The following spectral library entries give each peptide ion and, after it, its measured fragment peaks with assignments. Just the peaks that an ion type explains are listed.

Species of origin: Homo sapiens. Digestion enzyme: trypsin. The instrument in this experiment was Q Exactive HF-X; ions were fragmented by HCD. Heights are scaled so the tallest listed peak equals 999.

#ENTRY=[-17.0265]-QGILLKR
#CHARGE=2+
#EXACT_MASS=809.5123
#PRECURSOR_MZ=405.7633
Peak m/z	Height	assignment
84.0814	59	imm. K-NH3
86.0969	999	imm. L/I
112.0870	22	imm. R-NH3
175.1188	115	y1
254.1500	32	a3
265.1942	59	y4(2+)
303.2130	93	y2
416.2983	120	y3
529.3821	55	y4
END
Probability correct: 95%